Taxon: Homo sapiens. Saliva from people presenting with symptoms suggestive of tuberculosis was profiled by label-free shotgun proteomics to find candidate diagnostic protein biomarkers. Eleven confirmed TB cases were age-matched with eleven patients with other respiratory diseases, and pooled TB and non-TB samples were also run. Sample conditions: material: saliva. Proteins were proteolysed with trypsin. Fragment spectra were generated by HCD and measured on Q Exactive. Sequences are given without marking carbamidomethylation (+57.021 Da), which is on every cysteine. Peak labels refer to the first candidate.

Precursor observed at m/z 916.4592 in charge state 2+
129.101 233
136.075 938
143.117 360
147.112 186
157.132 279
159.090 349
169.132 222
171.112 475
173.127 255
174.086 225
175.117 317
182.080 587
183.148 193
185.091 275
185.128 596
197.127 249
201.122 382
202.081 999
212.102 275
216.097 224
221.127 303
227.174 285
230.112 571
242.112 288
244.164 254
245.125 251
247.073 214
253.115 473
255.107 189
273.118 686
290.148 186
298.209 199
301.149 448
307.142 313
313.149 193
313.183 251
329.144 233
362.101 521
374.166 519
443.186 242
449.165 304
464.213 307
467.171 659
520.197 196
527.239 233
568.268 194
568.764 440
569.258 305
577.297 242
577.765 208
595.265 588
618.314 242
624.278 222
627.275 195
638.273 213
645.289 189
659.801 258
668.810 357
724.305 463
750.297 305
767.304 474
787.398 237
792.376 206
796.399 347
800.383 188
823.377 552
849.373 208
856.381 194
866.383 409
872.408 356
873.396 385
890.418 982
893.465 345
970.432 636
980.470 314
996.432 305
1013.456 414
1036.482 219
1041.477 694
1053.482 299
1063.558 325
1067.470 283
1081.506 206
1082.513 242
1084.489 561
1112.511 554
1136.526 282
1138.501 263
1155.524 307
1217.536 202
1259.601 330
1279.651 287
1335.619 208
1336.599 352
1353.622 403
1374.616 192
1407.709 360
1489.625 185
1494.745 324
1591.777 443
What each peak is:
182.080  y1 +Y
253.115  y2 +A
202.081  b2 +NS
273.118  b3 +A
374.166  b4 +T
890.418  b9
1053.482  b10 +Y
1353.622  b13 +TQA
255.107  b3-H2O
443.186  b5-H2O
872.408  b9-H2O
873.396  b9-NH3
1136.526  b11-H2O
1335.619  b13-H2O
1336.599  b13-NH3
174.086  a2
245.125  a3
298.209  int(ALL)
301.149  int(TQA)
313.183  int(QAL)
464.213  int(YTQA)
136.075  imm. Y
Proposed peptides: {"NSATSTTNLYTQALLAY": "confident, 99%"}
PTMs: none; Theoretical neutral mass: 1830.9000 Da; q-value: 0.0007; From protein: Alpha-2-macroglobulin-like protein 1 (A2ML1, A8K2U0); Position in protein: 1126-1142; Neutral mass: 1830.904 Da; Specificity: one end was not made by the enzyme